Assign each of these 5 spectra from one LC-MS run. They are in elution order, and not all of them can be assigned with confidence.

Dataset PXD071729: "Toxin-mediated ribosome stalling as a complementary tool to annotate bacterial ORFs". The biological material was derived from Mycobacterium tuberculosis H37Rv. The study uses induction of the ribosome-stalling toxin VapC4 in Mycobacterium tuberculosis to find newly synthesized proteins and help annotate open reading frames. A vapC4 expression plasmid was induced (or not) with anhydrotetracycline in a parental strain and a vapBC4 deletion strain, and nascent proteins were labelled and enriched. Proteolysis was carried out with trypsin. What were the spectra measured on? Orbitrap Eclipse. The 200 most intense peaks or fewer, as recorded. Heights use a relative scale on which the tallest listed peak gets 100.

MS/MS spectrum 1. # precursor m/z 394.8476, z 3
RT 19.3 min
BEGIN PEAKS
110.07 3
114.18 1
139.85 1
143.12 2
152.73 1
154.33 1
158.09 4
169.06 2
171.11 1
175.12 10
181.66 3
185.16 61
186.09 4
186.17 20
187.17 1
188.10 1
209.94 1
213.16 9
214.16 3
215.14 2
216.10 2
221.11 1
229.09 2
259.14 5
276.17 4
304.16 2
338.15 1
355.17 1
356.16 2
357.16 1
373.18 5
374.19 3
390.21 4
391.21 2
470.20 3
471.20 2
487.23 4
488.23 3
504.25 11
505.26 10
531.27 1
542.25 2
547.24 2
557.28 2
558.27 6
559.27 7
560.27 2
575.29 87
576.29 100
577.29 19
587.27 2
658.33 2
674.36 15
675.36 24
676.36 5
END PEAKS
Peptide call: unidentified

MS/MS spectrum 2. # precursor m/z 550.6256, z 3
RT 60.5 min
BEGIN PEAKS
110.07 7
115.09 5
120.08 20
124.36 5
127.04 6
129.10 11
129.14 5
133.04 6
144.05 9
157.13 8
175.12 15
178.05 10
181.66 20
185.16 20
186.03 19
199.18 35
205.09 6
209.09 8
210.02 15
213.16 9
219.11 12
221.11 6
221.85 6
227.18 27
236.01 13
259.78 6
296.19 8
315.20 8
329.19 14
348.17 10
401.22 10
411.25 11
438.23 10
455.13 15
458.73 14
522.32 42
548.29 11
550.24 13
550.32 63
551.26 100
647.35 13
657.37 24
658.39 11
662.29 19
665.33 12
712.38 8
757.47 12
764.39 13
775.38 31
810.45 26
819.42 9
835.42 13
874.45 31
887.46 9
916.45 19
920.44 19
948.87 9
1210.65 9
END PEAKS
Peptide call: IHEGDLVAASPAISNR
Posterior probability: 0.65
Peak annotations: y1 175.12 | y6 657.37 | y6²⁺ 329.19 | b4²⁺ 219.11 | b6 665.33 | b7 764.39 | b8 835.42 | immonium H 110.07

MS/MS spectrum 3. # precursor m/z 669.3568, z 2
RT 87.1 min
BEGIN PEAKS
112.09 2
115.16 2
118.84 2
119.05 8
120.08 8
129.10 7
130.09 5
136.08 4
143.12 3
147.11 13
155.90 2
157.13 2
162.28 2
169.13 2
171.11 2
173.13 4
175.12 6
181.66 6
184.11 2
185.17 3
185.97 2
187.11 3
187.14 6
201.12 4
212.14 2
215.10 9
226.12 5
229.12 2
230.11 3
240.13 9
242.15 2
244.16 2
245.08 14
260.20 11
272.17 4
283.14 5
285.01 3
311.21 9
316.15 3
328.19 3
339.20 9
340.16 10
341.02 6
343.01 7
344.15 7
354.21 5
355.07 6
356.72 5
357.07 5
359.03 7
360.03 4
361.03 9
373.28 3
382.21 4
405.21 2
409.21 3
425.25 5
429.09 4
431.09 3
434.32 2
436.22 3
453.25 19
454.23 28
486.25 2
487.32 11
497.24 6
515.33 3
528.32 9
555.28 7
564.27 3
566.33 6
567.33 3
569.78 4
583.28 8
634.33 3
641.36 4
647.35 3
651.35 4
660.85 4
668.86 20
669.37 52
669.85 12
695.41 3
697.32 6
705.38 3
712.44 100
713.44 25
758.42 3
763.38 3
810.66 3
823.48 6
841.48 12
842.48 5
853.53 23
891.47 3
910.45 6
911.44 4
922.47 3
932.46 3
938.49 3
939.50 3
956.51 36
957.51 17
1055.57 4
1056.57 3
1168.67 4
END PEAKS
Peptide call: no reliable match

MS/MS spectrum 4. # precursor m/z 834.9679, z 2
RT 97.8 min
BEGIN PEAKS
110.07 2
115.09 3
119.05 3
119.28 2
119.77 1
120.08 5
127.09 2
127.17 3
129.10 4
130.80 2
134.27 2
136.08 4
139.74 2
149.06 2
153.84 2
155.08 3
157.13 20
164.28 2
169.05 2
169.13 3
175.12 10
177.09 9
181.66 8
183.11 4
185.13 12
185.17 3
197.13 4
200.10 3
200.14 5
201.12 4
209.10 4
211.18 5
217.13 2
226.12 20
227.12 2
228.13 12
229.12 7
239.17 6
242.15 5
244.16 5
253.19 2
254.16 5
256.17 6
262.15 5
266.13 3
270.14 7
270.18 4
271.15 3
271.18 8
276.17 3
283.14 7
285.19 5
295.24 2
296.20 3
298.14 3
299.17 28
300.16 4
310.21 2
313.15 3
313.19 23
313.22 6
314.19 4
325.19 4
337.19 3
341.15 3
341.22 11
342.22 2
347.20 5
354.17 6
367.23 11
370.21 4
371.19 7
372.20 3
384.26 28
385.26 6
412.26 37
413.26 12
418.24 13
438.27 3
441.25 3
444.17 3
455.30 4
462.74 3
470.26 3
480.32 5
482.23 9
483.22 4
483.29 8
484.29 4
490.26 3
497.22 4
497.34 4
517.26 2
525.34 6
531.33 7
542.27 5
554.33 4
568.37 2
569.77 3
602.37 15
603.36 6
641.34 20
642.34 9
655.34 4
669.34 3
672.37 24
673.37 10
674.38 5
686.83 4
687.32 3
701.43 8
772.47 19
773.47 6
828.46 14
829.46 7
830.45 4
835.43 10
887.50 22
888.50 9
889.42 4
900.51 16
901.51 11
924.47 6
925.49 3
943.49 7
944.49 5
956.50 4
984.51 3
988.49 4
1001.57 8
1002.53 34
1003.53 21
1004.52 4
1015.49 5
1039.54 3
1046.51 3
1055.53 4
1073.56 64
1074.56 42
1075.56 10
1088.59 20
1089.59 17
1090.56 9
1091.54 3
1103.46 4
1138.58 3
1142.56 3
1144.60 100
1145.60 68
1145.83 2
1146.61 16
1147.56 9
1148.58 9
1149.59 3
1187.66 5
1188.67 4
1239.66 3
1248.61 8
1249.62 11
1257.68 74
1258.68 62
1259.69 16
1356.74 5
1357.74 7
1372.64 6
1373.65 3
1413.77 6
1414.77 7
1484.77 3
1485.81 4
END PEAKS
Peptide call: unassigned
Seems to contain ions of: AHGIYVPGQMTVTGFDGVPEALSR, charge 3, m/z 834.75; its peaks: y1 175.12 | b2 209.10 | y2 262.15 | b3 266.13 | b5 542.27 | b6 641.34 | y6 672.37 | y8 828.46 | y9 943.49

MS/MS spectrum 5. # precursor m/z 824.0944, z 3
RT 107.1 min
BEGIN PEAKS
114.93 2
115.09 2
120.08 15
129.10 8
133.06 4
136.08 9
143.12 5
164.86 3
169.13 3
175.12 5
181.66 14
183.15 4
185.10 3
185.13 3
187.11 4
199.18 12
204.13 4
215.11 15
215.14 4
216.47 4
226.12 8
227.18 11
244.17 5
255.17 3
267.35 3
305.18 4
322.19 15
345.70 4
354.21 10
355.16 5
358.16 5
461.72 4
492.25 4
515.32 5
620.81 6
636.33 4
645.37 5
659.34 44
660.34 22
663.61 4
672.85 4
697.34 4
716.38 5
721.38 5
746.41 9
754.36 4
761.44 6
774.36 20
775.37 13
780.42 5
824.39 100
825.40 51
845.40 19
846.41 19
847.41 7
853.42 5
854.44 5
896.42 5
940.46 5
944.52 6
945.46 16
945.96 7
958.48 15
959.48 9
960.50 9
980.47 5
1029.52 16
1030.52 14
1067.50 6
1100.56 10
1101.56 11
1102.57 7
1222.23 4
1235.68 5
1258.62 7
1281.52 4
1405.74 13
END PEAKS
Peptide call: GIPQKPMDGVSFIAALADPAADTGK
Posterior probability: 0.90
Peak annotations: y2 204.13 | y3 305.18 | y7 659.34 | y8 774.36 | y9 845.40 | y10 958.48 | y11 1029.52 | y12 1100.56 | b14²⁺ 721.38 | y1-H2O 129.10 | y2-NH3 187.11 | y10-H2O 940.46 | b12-NH3²⁺ 620.81 | a2 143.12 | PQK internal 354.21 | ADPA internal 355.16 | PQKPMD internal 697.34 | immonium F 120.08 | y7+i 660.34 | y8+i 775.37 | y9+i 846.41 | y9+2i 847.41 | y10+i 959.48 | y11+i 1030.52 | y12+i 1101.56 | y12+2i 1102.57